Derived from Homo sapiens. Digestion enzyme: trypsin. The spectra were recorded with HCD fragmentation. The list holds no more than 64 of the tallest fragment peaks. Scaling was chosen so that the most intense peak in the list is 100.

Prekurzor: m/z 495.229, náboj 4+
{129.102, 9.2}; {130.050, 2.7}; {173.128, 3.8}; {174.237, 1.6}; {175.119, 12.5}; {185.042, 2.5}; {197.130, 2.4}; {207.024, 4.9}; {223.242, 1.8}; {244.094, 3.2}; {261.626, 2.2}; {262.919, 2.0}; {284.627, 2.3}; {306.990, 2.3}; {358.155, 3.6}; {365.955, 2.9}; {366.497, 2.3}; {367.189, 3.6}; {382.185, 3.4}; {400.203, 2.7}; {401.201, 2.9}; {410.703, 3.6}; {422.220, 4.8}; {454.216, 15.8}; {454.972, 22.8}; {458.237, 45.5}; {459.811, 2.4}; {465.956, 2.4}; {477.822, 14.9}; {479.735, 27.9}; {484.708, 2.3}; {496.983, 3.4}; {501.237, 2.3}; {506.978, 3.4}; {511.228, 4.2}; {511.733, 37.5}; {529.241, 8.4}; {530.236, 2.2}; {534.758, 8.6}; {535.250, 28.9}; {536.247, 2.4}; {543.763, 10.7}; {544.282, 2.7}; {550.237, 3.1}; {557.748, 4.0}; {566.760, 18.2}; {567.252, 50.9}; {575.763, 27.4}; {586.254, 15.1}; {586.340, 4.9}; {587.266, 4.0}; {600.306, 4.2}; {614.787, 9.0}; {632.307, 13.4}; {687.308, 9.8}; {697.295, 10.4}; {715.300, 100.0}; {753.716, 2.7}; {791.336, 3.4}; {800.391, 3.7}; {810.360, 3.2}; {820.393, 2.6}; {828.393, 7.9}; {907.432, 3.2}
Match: ERNEGEIQDSSM[Oxidation]KPADR
Estimated confidence: 0.99
Modified residues: oxidation on M12; Molecular formula: C77H128N26O33S; Theoretical neutral mass: 1976.8858 Da; Explained intensity: 73%; Bonds covered: 11 of 16; From protein: Holliday junction recognition protein (HJURP, Q8NCD3); Protein positions: 73-89; Organism: Homo sapiens; Observed mass: 1976.887 Da
Peaks accounted for: 175.119 = y1+, 244.094 = int(NE), 284.627 = b5-H2O++, 358.155 = b6++, 367.189 = y6++, 382.185 = b3-H2O+, 410.703 = y7++, 422.220 = y8-CH4SO++, 454.216 = y8++, 458.237 = y4+, 479.735 = y9-CH4SO++, 511.228 = b4-H2O+, 511.733 = y9++, 529.241 = b4+, 536.247 = b9++, 543.763 = y10-CH4SO++, 566.760 = y10-H2O++, 567.252 = y10-NH3++, 575.763 = y10++, 586.254 = b5+, 586.340 = y5+, 600.306 = y11-CH4SO++, 632.307 = y11++, 687.308 = a6+, 697.295 = b6-H2O+, 715.300 = b6+, 800.391 = a7+, 810.360 = b7-H2O+, 820.393 = y7+, 828.393 = b7+, 907.432 = y8+